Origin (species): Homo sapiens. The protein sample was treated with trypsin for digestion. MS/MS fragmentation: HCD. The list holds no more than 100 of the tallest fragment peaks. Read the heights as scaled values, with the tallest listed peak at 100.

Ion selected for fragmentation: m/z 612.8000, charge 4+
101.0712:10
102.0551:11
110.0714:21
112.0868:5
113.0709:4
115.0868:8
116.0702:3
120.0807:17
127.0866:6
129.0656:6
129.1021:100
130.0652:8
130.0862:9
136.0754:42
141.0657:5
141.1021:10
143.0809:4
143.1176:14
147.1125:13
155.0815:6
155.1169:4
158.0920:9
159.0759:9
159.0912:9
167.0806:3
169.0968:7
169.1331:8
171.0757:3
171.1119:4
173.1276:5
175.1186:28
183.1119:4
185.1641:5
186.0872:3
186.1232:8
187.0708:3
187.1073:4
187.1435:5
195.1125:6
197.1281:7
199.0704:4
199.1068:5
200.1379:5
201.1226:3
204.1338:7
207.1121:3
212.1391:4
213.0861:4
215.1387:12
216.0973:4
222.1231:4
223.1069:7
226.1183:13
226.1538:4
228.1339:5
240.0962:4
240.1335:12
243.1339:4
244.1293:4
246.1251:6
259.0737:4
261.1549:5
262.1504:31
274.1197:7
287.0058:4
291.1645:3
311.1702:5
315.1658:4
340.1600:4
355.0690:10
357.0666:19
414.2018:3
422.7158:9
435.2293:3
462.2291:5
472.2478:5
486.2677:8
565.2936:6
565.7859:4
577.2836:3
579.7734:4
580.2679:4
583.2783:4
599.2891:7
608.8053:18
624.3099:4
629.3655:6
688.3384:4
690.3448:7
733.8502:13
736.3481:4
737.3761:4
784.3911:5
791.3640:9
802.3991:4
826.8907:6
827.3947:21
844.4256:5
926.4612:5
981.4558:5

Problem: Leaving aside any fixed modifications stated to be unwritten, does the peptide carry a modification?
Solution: No reportable modification.

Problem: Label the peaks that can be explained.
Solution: y1 175.1186, y2 262.1504, y4 462.2291, y7 844.4256, y7(2+) 422.7158, y8(2+) 472.2478, y8(3+) 315.1658, y9(2+) 565.2936, y10(2+) 608.8053, y11(2+) 690.3448, y12(2+) 733.8502, y13(2+) 791.3640, y14(2+) 826.8907, y1-NH3 158.0920, y4-NH3(2+) 223.1069, y7-NH3 827.3947, y7-NH3(2+) 414.2018, y8-NH3 926.4612, b2-H2O 240.1335, a1 102.0551, internal-PQN 340.1600, internal-PERAE 583.2783, imm(Q) 101.0712, imm(R-NH3) 112.0868, imm(Y) 136.0754, imm(W) 159.0912

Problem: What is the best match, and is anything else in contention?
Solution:
1) EKKPQNAADSYSWVPERAESR (highly likely)

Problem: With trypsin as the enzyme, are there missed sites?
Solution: Number missed: 2, directly after K2 and R17.

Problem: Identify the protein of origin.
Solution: Complement component C1q receptor (CD93, Q9NPY3), residues 618 to 638.